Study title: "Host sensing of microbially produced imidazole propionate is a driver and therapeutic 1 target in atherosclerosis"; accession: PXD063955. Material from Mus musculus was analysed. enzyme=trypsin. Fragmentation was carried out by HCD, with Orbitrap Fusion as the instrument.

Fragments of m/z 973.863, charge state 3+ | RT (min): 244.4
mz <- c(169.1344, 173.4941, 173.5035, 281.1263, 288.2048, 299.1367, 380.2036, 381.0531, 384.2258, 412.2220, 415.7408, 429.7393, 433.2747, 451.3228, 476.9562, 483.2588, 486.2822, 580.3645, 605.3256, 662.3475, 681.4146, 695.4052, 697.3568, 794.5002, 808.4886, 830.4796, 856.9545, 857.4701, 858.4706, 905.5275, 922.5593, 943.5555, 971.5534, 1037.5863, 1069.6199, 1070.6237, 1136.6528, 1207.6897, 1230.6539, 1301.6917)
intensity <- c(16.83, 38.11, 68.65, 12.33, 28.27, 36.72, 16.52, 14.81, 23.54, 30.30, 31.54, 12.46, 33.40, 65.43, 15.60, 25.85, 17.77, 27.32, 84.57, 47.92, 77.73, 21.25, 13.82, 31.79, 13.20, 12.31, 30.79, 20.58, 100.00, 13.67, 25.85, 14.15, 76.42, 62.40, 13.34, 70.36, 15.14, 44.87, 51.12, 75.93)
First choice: [+304.2071]-QGN[+0.9840]GPVLVC[+57.0215]APSNIAVDQLTEK[+304.2071]
Confidence: firm, 98%
Modified residues: a TMTpro tag on the N-terminus, deamidation on N3, carbamidomethylation on C9 and a TMTpro tag on K22 | Theoretical neutral mass: 2918.5669 Da | Explained intensity: 72% | Cleavages seen: 16 of 21 | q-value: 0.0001 | From protein: Regulator of nonsense transcripts 1 (Upf1, Q9EPU0) | Neutral mass: 2918.567 Da | Order not fixed by the main ion series: G2-N3, P5-V6, P11-I14
Peak annotations:
- b6, 858.47
- b3, 605.33
- y3, 681.41
- b7, 971.55
- b10, 1301.69
- b8, 1070.62
- y1, 451.32
- y6, 1037.59
- b9, 1230.65
- b4, 662.35
- y8, 1207.69
- int PSN, 299.14
- b1, 433.27
- y4, 794.50
- int PSNI, 412.22
- y2, 580.36
- int PSNIA, 483.26
- y5, 922.56
- y7, 1136.65
- a7, 943.56
- y5-NH3, 905.53
- int PSN-H2O, 281.13
- a6, 830.48